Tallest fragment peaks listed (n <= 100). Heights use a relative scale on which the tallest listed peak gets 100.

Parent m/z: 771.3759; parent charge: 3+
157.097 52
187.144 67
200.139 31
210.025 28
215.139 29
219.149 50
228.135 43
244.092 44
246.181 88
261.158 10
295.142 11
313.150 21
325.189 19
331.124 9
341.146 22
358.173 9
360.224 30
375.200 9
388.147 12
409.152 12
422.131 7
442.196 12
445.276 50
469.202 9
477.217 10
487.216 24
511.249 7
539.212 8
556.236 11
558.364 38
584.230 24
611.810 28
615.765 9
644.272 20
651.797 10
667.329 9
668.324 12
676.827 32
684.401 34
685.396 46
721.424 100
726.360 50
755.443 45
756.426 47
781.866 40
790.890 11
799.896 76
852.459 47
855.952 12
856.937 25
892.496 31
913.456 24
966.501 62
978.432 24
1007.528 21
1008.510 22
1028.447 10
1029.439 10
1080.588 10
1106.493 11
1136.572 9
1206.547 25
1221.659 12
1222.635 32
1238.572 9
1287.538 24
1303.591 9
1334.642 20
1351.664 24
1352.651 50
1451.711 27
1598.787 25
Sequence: VGSNENIFVESQ[Deamidated]DHAGGPLNVK, probability 80%
Measured neutral mass: 2311.106 Da
Assignments: b2 = 157.097 | y2 = 246.181 | int PLN = 325.189 | int SNE = 331.124 | b4-NH3 = 341.146 | b4 = 358.173 | y3 = 360.224 | int NIF = 375.200 | int GSNE = 388.147 | b5-H2O = 469.202 | b5 = 487.216 | b6-NH3 = 584.230 | y13 2+ = 676.827 | y7 = 684.401 | y14 2+ = 726.360 | y8 = 755.443 | y15-H2O 2+ = 790.890 | y15 2+ = 799.896 | y9 = 892.496 | y17 2+ = 913.456 | y10 = 1007.528 | y11 = 1136.572 | y13-H2O = 1334.642 | y13 = 1352.651 | y14 = 1451.711 | y15 = 1598.787

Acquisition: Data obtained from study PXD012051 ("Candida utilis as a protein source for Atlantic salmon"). Source organism: Salmo salar. Sample details: material: blood plasma. Cleavage enzyme: trypsin. Instrument used: Q Exactive.